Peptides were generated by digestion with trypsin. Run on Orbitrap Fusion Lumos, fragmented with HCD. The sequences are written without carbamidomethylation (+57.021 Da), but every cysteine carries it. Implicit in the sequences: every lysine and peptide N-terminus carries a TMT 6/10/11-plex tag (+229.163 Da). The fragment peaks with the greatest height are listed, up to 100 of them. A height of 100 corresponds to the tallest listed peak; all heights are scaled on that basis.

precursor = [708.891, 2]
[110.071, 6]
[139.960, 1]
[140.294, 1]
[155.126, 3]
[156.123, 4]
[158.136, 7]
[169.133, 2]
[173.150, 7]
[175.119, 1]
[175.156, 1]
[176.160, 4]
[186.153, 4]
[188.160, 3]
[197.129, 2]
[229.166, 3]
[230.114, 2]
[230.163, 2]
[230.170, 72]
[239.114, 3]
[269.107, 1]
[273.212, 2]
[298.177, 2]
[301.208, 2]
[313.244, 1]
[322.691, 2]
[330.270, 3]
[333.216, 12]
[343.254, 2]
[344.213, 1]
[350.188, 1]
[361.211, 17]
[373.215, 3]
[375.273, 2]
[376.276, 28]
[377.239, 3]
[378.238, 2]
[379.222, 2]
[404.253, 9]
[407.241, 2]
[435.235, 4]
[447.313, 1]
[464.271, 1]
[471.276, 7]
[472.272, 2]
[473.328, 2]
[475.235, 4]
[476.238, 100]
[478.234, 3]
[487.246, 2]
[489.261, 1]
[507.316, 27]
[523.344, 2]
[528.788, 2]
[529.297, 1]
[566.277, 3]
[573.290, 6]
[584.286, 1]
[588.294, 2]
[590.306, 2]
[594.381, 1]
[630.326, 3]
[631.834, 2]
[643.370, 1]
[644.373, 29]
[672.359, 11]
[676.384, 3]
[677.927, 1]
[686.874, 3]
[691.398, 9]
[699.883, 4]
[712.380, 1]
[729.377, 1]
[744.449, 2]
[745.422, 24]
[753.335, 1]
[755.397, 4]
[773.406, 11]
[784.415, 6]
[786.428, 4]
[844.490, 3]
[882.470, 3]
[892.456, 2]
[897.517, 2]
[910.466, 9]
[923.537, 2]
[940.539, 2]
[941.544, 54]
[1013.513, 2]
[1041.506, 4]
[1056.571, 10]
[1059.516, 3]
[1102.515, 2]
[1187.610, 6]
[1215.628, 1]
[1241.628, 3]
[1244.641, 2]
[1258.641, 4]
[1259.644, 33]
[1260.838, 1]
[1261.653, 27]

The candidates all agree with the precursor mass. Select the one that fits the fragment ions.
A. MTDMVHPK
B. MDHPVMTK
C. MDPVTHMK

Candidate C, MDPVTHMK.

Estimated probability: 99%
Marked peaks:
m/z 476.24: b2
m/z 230.17: tag ion
m/z 941.54: y6
m/z 644.37: y3
m/z 376.28: y1
m/z 507.32: y2
m/z 745.42: y4
m/z 361.21: b1
m/z 333.22: a1
m/z 672.36: b4
m/z 773.41: b5
m/z 1056.57: y7
m/z 910.47: b6
m/z 471.28: y6(2+)
m/z 573.29: b3
m/z 110.07: H immonium
m/z 755.40: b5-H2O
m/z 435.24: internal PVTH
m/z 1041.51: b7
m/z 699.88: parent-H2O(2+)
m/z 882.47: a6
m/z 566.28: internal PVTHM
m/z 844.49: y5
m/z 373.22: y4(2+)
m/z 239.11: internal TH
m/z 528.79: y7(2+)
m/z 892.46: b6-H2O
m/z 169.13: internal PV-CO
m/z 298.18: internal PVT
m/z 197.13: internal PV
m/z 1013.51: a7
m/z 923.54: y6-H2O
m/z 269.11: internal HM
m/z 529.30: y7(2+) isotope